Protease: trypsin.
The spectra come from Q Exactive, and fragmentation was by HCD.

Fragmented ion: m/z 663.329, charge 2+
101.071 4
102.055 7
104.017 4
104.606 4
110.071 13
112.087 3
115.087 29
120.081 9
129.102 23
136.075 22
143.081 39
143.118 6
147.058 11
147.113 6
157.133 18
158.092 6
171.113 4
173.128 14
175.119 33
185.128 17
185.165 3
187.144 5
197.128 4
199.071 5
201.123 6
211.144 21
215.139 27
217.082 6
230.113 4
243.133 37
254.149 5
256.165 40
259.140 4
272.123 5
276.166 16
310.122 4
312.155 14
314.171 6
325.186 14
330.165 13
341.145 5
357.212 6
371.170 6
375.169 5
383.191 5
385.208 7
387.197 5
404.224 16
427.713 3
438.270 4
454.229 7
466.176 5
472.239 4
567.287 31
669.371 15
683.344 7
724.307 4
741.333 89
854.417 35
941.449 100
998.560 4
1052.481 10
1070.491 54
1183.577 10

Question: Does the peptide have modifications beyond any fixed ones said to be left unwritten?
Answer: Yes, the peptide has propionamide on C7.

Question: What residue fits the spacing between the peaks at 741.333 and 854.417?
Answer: With a residue mass of 113.084, leucine or isoleucine (L/I) matches the gap of 113.084.

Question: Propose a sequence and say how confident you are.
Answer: AALESIC(pam)YQTR [high]

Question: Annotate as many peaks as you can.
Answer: immonium Q 101.071; immonium E 102.055; immonium R-NH3 112.087; a2+ 115.087; immonium Y 136.075; b2+ 143.081; internal AL-CO 157.133; y1-NH3+ 158.092; internal SI-CO 173.128; y1+ 175.119; internal AL 185.128; internal ES-H2O 199.071; internal SI 201.123; internal LE-CO 215.139; internal ES 217.082; internal QT 230.113; internal LE 243.133; b3+ 256.165; y2-NH3+ 259.140; y2+ 276.166; internal LES-H2O 312.155; internal ALE 314.171; internal LES 330.165; a4+ 357.212; y5++ 371.170; internal SIC(pam) 375.169; b4+ 385.208; y3-NH3+ 387.197; y3+ 404.224; y6++ 427.713; b5-H2O+ 454.229; internal C(pam)YQ 466.176; b5+ 472.239; y4+ 567.287; y5-NH3+ 724.307; y5+ 741.333; y6+ 854.417; y7+ 941.449; y8-H2O+ 1052.481; y8+ 1070.491; y9+ 1183.577

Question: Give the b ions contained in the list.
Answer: b2, b3, b4 and b5.